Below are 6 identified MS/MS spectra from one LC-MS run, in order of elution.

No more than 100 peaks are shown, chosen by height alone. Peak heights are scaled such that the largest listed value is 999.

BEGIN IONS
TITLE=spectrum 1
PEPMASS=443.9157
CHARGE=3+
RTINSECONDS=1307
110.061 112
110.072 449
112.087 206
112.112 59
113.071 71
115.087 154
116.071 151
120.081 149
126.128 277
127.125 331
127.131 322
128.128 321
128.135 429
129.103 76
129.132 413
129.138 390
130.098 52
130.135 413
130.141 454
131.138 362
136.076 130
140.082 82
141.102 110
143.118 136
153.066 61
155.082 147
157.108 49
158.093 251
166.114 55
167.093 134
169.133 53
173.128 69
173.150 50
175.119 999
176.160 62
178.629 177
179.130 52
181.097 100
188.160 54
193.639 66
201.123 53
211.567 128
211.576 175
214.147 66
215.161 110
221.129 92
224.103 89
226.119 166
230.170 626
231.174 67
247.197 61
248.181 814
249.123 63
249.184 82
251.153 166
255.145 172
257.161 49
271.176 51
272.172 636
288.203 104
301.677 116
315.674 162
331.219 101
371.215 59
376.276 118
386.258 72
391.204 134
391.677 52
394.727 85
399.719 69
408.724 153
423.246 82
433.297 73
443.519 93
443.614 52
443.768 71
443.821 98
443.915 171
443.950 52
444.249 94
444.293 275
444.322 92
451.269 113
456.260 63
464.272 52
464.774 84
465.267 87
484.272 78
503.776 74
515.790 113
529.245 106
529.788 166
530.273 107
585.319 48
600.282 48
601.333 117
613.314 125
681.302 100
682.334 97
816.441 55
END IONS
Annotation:
m/z 175.119: y1
m/z 272.172: y2
m/z 601.333: y5
m/z 193.639: b1++
m/z 251.153: b2++
m/z 315.674: b3++
m/z 816.441: b5
m/z 408.724: b5++
m/z 465.267: b6++
m/z 529.788: b7++
m/z 157.108: y1-H2O
m/z 158.093: y1-NH3
m/z 255.145: y2-NH3
m/z 484.272: b2-NH3
m/z 613.314: b3-NH3
m/z 399.719: b5-H2O++
m/z 456.260: b6-H2O++
m/z 443.915: p+++
m/z 112.087: R-NH3 immonium
m/z 230.170: cleaved tag
m/z 126.128: reporter
m/z 127.125: reporter
m/z 127.131: reporter
m/z 128.128: reporter
m/z 128.135: reporter
m/z 129.132: reporter
m/z 129.138: reporter
m/z 130.135: reporter
m/z 130.141: reporter
m/z 131.138: reporter
m/z 231.174: cleaved tag 13C
m/z 444.249: p+++ 13C
Best candidate: [+229.1629]-RDEVSLEPR
Assignment confidence: confident
Chemical formula: C53[13C]4H97N16[15N]O19
Mass error: +0.1 ppm
From protein: Uracil phosphoribosyltransferase (upp, Q31MH4)
Measured neutral mass: 1328.725 Da

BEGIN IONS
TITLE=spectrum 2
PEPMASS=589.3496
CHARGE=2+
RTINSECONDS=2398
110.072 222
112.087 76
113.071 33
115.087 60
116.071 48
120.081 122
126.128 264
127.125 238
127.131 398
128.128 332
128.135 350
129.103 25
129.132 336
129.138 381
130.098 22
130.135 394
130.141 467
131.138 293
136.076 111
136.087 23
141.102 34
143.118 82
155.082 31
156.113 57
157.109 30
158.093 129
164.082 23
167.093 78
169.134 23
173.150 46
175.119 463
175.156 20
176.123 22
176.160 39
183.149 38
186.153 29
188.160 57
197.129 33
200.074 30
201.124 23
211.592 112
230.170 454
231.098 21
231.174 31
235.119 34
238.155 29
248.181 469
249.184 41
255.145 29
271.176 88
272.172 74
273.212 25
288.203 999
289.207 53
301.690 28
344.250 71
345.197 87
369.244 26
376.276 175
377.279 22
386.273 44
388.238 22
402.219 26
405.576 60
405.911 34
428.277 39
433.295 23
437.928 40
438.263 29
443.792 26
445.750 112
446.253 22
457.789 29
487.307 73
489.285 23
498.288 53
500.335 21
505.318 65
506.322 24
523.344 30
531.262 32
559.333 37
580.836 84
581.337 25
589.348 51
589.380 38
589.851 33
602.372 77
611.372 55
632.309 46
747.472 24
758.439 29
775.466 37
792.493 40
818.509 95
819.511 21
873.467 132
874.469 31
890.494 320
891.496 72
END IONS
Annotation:
m/z 175.119: y1
m/z 288.203: y2
m/z 386.273: b1
m/z 775.466: b4
m/z 388.238: b4++
m/z 890.494: b5
m/z 445.750: b5++
m/z 157.109: y1-H2O
m/z 158.093: y1-NH3
m/z 271.176: y2-NH3
m/z 498.288: b2-NH3
m/z 611.372: b3-NH3
m/z 758.439: b4-NH3
m/z 873.467: b5-NH3
m/z 747.472: a4
m/z 580.836: p-NH3++
m/z 589.348: p++
m/z 112.087: R-NH3 immonium
m/z 120.081: F immonium
m/z 230.170: cleaved tag
m/z 126.128: reporter
m/z 127.125: reporter
m/z 127.131: reporter
m/z 128.128: reporter
m/z 128.135: reporter
m/z 129.132: reporter
m/z 129.138: reporter
m/z 130.135: reporter
m/z 130.141: reporter
m/z 131.138: reporter
m/z 176.123: y1 13C
m/z 231.174: cleaved tag 13C
m/z 289.207: y2 13C
m/z 446.253: b5++ 13C
m/z 581.337: p-NH3++ 13C
m/z 589.851: p++ 13C
m/z 874.469: b5-NH3 13C
m/z 891.496: b5 13C
Best candidate: [+229.1629]-RELFDLR
Assignment confidence: fairly confident
Chemical formula: C50[13C]4H89N14[15N]O14
Mass error: +2.4 ppm
From protein: Large ribosomal subunit protein uL29 (rpmC, Q31L15)
Measured neutral mass: 1176.685 Da

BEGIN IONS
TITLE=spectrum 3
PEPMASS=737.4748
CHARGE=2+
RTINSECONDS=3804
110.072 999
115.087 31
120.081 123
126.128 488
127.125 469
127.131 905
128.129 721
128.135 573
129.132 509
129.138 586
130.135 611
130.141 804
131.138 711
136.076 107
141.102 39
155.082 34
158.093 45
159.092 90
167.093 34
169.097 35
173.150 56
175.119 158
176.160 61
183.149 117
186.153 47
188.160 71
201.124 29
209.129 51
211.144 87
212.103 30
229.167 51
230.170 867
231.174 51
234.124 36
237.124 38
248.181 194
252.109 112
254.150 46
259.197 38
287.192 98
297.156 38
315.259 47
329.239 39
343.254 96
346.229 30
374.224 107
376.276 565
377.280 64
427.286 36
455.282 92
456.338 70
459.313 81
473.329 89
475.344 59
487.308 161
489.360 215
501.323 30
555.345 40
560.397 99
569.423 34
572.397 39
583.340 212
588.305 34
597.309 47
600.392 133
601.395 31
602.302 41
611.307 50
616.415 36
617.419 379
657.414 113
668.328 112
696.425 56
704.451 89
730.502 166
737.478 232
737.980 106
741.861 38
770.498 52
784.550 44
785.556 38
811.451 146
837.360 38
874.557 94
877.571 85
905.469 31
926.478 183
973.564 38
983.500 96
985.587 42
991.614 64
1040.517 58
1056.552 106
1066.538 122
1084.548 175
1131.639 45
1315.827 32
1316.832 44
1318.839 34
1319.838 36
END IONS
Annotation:
m/z 376.276: y1
m/z 489.360: y2
m/z 560.397: y3
m/z 617.419: y4
m/z 704.451: y5
m/z 874.557: y7
m/z 287.192: b1
m/z 374.224: b2
m/z 487.308: b3
m/z 600.392: b4
m/z 657.414: b5
m/z 770.498: b6
m/z 985.587: b9
m/z 259.197: a1
m/z 346.229: a2
m/z 459.313: a3
m/z 572.397: a4
m/z 737.478: p++
m/z 230.170: cleaved tag
m/z 126.128: reporter
m/z 127.125: reporter
m/z 127.131: reporter
m/z 128.129: reporter
m/z 128.135: reporter
m/z 129.132: reporter
m/z 129.138: reporter
m/z 130.135: reporter
m/z 130.141: reporter
m/z 131.138: reporter
m/z 231.174: cleaved tag 13C
m/z 377.280: y1 13C
m/z 601.395: b4 13C
m/z 737.980: p++ 13C
Best candidate: [+229.1629]-GSLIGISGALK[+229.1629]
Assignment confidence: confident
Chemical formula: C61[13C]8H122N14[15N]2O18
Mass error: +1.2 ppm
Measured neutral mass: 1472.935 Da

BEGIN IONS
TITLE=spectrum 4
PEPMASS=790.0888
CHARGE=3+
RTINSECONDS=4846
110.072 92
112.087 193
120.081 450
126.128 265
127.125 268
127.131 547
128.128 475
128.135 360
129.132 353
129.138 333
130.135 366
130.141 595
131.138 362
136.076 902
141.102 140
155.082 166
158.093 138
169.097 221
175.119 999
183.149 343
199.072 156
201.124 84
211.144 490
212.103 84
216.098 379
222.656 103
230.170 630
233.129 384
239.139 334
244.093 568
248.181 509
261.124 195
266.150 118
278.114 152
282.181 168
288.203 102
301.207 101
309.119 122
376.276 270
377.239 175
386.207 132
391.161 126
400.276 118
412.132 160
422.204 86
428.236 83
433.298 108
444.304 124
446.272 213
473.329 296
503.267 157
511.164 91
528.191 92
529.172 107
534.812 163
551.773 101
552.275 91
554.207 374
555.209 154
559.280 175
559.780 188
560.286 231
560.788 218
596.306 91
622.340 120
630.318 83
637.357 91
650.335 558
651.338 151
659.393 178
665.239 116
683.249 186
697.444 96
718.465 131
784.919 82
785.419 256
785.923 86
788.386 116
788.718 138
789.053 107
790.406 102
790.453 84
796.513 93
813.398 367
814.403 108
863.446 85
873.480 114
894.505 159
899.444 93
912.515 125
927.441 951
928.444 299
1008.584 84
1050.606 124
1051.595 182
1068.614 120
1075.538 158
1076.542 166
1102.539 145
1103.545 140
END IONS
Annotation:
m/z 175.119: y1
m/z 444.304: y3
m/z 222.656: y3++
m/z 1068.614: y9
m/z 534.812: y9++
m/z 503.267: b3
m/z 650.335: b4
m/z 813.398: b5
m/z 927.441: b6
m/z 158.093: y1-NH3
m/z 1050.606: y9-H2O
m/z 1051.595: y9-NH3
m/z 622.340: a4
m/z 899.444: a6
m/z 282.181: int. LPA
m/z 112.087: R-NH3 immonium
m/z 120.081: F immonium
m/z 136.076: Y immonium
m/z 230.170: cleaved tag
m/z 126.128: reporter
m/z 127.125: reporter
m/z 127.131: reporter
m/z 128.128: reporter
m/z 128.135: reporter
m/z 129.132: reporter
m/z 129.138: reporter
m/z 130.135: reporter
m/z 130.141: reporter
m/z 131.138: reporter
m/z 651.338: b4 13C
m/z 814.403: b5 13C
m/z 928.444: b6 13C
Best candidate: [+229.1629]-GESFYNPYLPAIVEDLRR
Assignment confidence: fairly confident
Chemical formula: C106[13C]4H167N26[15N]O31
Mass error: +0.8 ppm
Measured neutral mass: 2367.245 Da

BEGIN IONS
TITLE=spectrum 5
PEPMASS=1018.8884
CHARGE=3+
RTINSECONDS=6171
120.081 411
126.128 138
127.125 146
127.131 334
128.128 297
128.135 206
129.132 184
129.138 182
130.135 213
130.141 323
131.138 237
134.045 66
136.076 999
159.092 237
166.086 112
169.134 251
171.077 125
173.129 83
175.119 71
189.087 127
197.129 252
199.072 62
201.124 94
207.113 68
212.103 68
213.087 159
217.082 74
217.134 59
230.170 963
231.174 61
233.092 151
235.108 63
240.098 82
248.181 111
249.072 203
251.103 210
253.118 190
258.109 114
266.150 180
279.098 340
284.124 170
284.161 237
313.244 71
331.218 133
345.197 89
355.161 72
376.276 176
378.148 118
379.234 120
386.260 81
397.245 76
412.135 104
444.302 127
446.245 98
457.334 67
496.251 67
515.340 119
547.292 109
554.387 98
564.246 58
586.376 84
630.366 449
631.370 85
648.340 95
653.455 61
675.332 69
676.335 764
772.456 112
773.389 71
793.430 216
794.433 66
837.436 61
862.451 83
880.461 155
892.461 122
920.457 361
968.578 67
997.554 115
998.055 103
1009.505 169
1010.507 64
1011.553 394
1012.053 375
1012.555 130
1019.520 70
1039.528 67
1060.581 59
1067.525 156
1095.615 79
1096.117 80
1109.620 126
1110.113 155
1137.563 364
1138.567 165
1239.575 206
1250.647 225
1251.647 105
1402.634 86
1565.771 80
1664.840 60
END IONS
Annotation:
m/z 166.086: y1
m/z 253.118: y2
m/z 837.436: y8
m/z 331.218: b1
m/z 444.302: b2
m/z 515.340: b3
m/z 630.366: b4
m/z 793.430: b5
m/z 880.461: b6
m/z 1009.505: b7
m/z 1137.563: b8
m/z 1250.647: b9
m/z 1565.771: b11
m/z 1664.840: b12
m/z 1011.553: b13++
m/z 1109.620: b15++
m/z 235.108: y2-H2O
m/z 862.451: b6-H2O
m/z 266.150: int. PVS-H2O
m/z 284.161: int. PVS
m/z 397.245: int. PVSL
m/z 554.387: int. VK[+229.1629]P
m/z 586.376: int. EVK[+229.1629]
m/z 653.455: int. VK[+229.1629]PV
m/z 772.456: int. WEVK[+229.1629]
m/z 120.081: F immonium
m/z 136.076: Y immonium
m/z 159.092: W immonium
m/z 230.170: cleaved tag
m/z 126.128: reporter
m/z 127.125: reporter
m/z 127.131: reporter
m/z 128.128: reporter
m/z 128.135: reporter
m/z 129.132: reporter
m/z 129.138: reporter
m/z 130.135: reporter
m/z 130.141: reporter
m/z 131.138: reporter
m/z 231.174: cleaved tag 13C
m/z 631.370: b4 13C
m/z 794.433: b5 13C
m/z 1010.507: b7 13C
m/z 1012.053: b13++ 13C
m/z 1012.555: b13++ 13C2
m/z 1110.113: b15++ 13C
m/z 1138.567: b8 13C
m/z 1251.647: b9 13C
Best candidate: [+229.1629]-TIADYSEQIWEVK[+229.1629]PVPVSLSTSF
Assignment confidence: confident
Chemical formula: C136[13C]8H222N28[15N]2O42
Mass error: +2.2 ppm
Measured neutral mass: 3053.643 Da

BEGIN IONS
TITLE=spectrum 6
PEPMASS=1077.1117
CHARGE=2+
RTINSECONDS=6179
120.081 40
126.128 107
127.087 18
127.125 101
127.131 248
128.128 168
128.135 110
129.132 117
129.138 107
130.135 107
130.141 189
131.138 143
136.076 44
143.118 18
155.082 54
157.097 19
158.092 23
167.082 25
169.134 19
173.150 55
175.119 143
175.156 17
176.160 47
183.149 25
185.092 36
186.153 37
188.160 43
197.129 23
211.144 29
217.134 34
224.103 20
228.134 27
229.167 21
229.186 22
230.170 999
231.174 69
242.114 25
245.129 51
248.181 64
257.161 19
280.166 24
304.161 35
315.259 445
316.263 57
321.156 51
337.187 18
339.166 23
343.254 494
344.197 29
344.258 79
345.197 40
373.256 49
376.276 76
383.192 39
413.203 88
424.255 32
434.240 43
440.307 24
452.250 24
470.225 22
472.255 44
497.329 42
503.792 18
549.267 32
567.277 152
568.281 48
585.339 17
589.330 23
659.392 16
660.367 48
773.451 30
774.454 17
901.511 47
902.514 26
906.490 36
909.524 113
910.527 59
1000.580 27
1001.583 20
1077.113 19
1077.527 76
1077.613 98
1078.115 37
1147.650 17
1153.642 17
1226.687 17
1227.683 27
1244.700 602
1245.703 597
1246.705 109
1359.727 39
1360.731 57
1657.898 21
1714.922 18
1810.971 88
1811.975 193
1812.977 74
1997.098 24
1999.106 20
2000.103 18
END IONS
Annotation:
m/z 175.119: y1
m/z 373.256: y3
m/z 589.330: y5
m/z 660.367: y6
m/z 773.451: y7
m/z 901.511: y8
m/z 1000.580: y9
m/z 1147.650: y10
m/z 1244.700: y11
m/z 1359.727: y12
m/z 1810.971: y17
m/z 343.254: b1
m/z 440.307: b2
m/z 497.329: b3
m/z 909.524: b7
m/z 1153.642: b9
m/z 158.092: y1-NH3
m/z 257.161: y2-NH3
m/z 1226.687: y11-H2O
m/z 1227.683: y11-NH3
m/z 315.259: a1
m/z 1077.113: p++
m/z 127.087: int. PG-CO
m/z 155.082: int. PG
m/z 157.097: int. PS-CO
m/z 167.082: int. PS-H2O
m/z 185.092: int. PS
m/z 217.134: int. PF-CO
m/z 224.103: int. GPS-H2O
m/z 228.134: int. VQ
m/z 242.114: int. GPS
m/z 245.129: int. PF
m/z 339.166: int. PGPS
m/z 344.197: int. PFV
m/z 413.203: int. PSLD
m/z 452.250: int. PGPSL
m/z 472.255: int. PFVQ
m/z 567.277: int. PGPSLD
m/z 585.339: int. PFVQI
m/z 120.081: F immonium
m/z 230.170: cleaved tag
m/z 126.128: reporter
m/z 127.125: reporter
m/z 127.131: reporter
m/z 128.128: reporter
m/z 128.135: reporter
m/z 129.132: reporter
m/z 129.138: reporter
m/z 130.135: reporter
m/z 130.141: reporter
m/z 131.138: reporter
m/z 231.174: cleaved tag 13C
m/z 316.263: a1 13C
m/z 344.258: b1 13C
m/z 568.281: int. PGPSLD 13C
m/z 774.454: y7 13C
m/z 902.514: y8 13C
m/z 910.527: b7 13C
m/z 1001.583: y9 13C
m/z 1245.703: y11 13C
m/z 1246.705: y11 13C2
m/z 1360.731: y12 13C
Best candidate: [+229.1629]-LPGPSLDPFVQIASEVVR
Assignment confidence: confident
Chemical formula: C96[13C]4H162N23[15N]O28
Mass error: -0.3 ppm
From protein: Uncharacterized protein (Synpcc7942_0259, Q31RM8)
Measured neutral mass: 2152.209 Da

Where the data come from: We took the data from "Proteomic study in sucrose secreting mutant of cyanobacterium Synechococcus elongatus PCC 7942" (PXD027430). This one is from Synechococcus elongatus PCC 7942 = FACHB-805. Conditions of this sample: strain: PCC 7942. Digest: trypsin. The measurements were made on Q Exactive HF.